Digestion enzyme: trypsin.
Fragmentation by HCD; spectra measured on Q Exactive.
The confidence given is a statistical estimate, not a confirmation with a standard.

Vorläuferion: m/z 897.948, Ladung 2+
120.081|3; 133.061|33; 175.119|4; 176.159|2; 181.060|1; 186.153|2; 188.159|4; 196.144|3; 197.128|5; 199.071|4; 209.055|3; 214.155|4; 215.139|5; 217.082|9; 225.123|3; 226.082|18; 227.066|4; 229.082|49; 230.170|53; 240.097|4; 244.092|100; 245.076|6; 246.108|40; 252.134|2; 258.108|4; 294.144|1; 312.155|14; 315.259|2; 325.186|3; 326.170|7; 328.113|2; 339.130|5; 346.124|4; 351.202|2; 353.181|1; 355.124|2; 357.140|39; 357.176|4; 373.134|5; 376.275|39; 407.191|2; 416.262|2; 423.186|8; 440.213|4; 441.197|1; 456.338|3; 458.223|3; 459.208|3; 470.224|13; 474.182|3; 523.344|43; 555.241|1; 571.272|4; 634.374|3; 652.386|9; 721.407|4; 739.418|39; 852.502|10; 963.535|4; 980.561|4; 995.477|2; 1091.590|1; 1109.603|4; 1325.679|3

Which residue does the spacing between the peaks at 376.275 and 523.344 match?
The gap comes to 147.069. The residue that fits is phenylalanine (F), residue mass 147.068.

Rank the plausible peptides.
(+42.01)-ADQLTDEQISEFK(+229.16)
Assignment confidence: 0.99

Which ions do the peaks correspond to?
376.275 is y1; 523.344 is y2; 652.386 is y3; 739.418 is y4; 852.502 is y5; 980.561 is y6; 1109.603 is y7; 1325.679 is y9; 229.082 is b2; 357.140 is b3; 470.224 is b4; 571.272 is b5; 634.374 is y3-H2O; 721.407 is y4-H2O; 963.535 is y6-NH3; 1091.590 is y7-H2O; 339.130 is b3-H2O; 197.128 is int LT-H2O; 199.071 is int TD-H2O; 215.139 is int LT; 217.082 is int TD; 227.066 is int DE-H2O; 240.097 is int EQ-H2O; 244.092 is int DQ; 245.076 is int DE; 258.108 is int EQ; 328.113 is int TDE-H2O; 346.124 is int TDE; 355.124 is int DEQ-H2O; 357.176 is int DQL; 373.134 is int DEQ; 458.223 is int DQLT; 459.208 is int LTDE; 474.182 is int TDEQ; 120.081 is Imm-F; 230.170 is intact tag

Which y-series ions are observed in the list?
y1, y2, y3, y4, y5, y6, y7 and y9.

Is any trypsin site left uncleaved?
No, none.

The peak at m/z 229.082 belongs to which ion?
m/z 229.082 corresponds to b2, i.e. the first 2 residues (AD), charge 1+.

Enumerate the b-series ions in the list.
b2, b3, b4 and b5.